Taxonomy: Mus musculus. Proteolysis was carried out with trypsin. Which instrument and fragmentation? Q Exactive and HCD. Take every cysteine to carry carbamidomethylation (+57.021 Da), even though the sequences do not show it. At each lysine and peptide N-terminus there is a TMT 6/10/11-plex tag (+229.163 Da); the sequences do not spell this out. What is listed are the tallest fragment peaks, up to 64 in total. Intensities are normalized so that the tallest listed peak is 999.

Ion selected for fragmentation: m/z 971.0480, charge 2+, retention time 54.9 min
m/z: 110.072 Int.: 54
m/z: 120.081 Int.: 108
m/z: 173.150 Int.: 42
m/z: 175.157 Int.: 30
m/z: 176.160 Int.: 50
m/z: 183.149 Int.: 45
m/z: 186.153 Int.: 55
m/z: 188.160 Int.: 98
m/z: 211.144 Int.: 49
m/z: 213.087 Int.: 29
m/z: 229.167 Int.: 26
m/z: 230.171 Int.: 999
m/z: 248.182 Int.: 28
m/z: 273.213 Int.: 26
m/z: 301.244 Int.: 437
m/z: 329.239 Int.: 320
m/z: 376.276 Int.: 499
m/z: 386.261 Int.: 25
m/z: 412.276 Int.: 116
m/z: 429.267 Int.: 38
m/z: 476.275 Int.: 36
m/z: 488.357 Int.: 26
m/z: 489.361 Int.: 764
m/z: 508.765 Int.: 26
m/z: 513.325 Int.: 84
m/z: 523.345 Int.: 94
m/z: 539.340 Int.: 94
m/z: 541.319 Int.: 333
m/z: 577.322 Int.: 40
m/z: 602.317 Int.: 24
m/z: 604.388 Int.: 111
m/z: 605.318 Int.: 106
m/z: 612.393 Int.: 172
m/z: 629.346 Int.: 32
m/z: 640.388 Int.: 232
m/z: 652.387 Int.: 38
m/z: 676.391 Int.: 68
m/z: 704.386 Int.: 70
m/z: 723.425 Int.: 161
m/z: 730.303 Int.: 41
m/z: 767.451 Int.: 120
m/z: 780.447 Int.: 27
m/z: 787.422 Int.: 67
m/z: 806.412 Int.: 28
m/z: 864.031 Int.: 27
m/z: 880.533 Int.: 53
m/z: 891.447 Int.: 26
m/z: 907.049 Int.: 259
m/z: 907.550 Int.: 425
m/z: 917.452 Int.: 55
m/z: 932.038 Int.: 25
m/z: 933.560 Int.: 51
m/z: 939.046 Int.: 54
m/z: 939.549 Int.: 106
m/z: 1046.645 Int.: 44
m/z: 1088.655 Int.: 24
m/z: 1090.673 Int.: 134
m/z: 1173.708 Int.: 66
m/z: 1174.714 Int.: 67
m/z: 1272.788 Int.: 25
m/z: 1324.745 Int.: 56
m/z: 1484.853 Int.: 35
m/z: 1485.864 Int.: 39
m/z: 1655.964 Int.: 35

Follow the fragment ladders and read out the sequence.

Precursor: m/z 971.0480; charge: 2+; neutral mass: 1940.081 Da.

Beginning at water plus a proton (19.018), read the y ions from the C-terminus:
y1 376.276: +357.258 = K(+229.16)
y2 489.361: +113.085 = L/I
y3 604.388: +115.027 = D
y4 767.451: +163.063 = Y
y5 880.533: +113.082 = L/I
y7 1090.673: +210.140 = a gap consistent with L/I + P
The gap from the last y ion to the whole peptide (MH+) is 850.42, which corresponds to a gap that this step does not resolve

The b series is read from the N-terminus and starts from a proton (1.007):
b1 329.239: +328.232 = V with the terminal +229.16
b2 476.275: +147.036 = M(+15.99)
b3 605.318: +129.043 = E
b4 704.386: +99.068 = V

Given the precursor mass, the b ion at 704.386 and the y ion at 1090.673 break bonds that are 147.04 apart: M(+15.99)

That gives VM[Oxidation]EVM[Oxidation](210.140 Da)LYDLK; these steps do not settle the rest. I and L are not distinguished.

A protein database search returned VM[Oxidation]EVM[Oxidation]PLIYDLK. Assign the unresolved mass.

- PL: calculated 210.137, observed 210.140
Total: 1940.077 Da calculated, 1940.081 Da from the precursor.

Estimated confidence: near certain, 99%
Matched peaks:
mz,ion
376.276,y1
489.361,y2
604.388,y3
767.451,y4
880.533,y5
1090.673,y7
329.239,b1
476.275,b2
605.318,b3
704.386,b4
1173.708,y8-CH4SO
412.276,b2-CH4SO
541.319,b3-CH4SO
640.388,b4-CH4SO
787.422,b5-CH4SO
301.244,a1
577.322,a3
676.391,a4
939.046,precursor-CH4SO++
602.317,int(PLIYD)
230.171,cleaved tag
939.549,precursor-CH4SO++ isotope
1174.714,y8-CH4SO isotope